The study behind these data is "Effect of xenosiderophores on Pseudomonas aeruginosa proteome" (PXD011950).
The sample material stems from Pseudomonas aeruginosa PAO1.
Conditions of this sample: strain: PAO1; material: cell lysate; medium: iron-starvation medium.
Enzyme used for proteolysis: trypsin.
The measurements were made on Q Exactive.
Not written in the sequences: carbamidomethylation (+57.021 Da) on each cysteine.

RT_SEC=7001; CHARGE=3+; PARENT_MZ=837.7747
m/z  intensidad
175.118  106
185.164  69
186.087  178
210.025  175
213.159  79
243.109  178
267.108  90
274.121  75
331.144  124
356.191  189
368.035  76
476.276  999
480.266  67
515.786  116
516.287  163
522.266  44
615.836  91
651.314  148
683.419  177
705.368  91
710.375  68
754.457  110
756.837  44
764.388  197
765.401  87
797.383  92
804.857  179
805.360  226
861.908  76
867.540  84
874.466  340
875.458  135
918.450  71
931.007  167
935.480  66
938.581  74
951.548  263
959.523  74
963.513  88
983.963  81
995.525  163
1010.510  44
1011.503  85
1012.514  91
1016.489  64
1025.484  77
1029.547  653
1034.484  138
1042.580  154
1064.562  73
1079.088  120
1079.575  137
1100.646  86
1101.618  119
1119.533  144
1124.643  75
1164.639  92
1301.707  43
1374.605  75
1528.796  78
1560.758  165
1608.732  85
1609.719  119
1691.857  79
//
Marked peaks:
175.118: y1 +R
951.548: y9
476.276: y9++
874.466: y16++
931.007: y17++ +L
995.525: y18++ +E
522.266: b5
651.314: b6 +E
764.388: b7 +L
1560.758: b14
1011.503: b19-NH3++
Best hit: AAIEHELPSLPWTDPRPGAQVAR (confidence 60%)
Neutral mass: 2510.302 Da
Likely interfering peptide: NAGLVPAVVYGGDKEPQSVTLELR, charge 3, m/z 838.12; its peaks: b2 186.087, b3 243.109, b4 356.191, y9 1042.580, y14 1528.796, y15 1691.857